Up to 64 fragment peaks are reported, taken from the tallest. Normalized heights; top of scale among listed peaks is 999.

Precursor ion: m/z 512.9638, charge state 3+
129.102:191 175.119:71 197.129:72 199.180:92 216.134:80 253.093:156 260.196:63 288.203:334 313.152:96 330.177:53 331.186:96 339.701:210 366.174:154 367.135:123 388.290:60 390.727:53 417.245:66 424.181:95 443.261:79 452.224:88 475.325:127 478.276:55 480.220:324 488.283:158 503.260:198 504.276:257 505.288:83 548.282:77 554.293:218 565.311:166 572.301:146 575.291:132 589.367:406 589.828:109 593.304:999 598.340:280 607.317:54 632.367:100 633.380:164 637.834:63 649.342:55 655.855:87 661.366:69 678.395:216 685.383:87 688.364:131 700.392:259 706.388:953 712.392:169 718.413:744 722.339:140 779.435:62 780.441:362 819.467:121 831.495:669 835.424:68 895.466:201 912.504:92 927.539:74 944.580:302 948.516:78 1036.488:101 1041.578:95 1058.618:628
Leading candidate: ILDHNLLENSKIK (99%)
Modifications: none
Chemical formula: C68H117N19O21
Mass error: +1.6 ppm
Matched intensity: 66%
Bonds covered: 11 of 12
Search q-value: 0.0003
Protein match: Lumican (Lum, P51885)
Location: 96-108
Specificity: one end was not made by the enzyme
Order taken from the database: I12-K13
Interpreted peaks: b5 593.304, b6 706.388, y6 718.413, y7 831.495, y9 1058.618, y5 589.367, int(LDHN) 480.220, y8 944.580, y10^2 598.340, y6-H2O 700.392, a6 678.395, y1-H2O 129.102, y12^2 712.392, a5 565.311, int(DH) 253.093, int(LDH) 366.174, b10^2 575.291, y4 475.325, int(DHN) 367.135, b7 819.467, y10-NH3^2 589.828, y9-NH3 1041.578, a2 199.180, y11^2 655.855, int(SK) 216.134, int(NSKI) 443.261, b8 948.516, y8-NH3 927.539, y2 260.196, y3 388.290, int(HNLL) 478.276, int(NSK) 330.177

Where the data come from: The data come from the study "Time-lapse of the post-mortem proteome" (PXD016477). Origin (species): Mus musculus. Sample conditions: strain: CBB6F1; material: mandible (dentary); genotype: wild type; treatment: post-mortem at 21 °C; time: 24 h post-mortem. The protein sample was treated with trypsin for digestion. MS instrument: Q Exactive.